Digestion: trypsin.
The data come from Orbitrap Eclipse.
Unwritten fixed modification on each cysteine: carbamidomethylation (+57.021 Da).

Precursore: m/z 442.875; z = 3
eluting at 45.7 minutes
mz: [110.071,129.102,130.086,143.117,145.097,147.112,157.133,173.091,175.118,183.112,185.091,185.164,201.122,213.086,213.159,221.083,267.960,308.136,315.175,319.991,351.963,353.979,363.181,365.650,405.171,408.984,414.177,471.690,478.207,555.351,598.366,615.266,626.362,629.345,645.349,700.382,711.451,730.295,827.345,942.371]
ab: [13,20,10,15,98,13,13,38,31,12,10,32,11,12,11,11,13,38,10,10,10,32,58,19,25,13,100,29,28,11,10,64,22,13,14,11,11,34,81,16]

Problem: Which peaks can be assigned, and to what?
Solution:
y1+: 175.118
y3+: 363.181
y4+: 478.207
y5+: 615.266
y5++: 308.136
y6+: 730.295
y6++: 365.650
y7+: 827.345
y7++: 414.177
y8+: 942.371
y8++: 471.690
b2+: 173.091
y7-H2O++: 405.171
a2+: 145.097
internal DP-CO: 185.091
internal VL-CO: 185.164
internal DP: 213.086
internal VL: 213.159
imm. H: 110.071

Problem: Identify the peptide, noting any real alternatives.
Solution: TAVLDPDHDGMR
How sure: very high
Competing matches: none

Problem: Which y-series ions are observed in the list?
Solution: y1, y3, y4, y5, y6, y7 and y8.

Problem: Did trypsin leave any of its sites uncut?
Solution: The peptide contains none.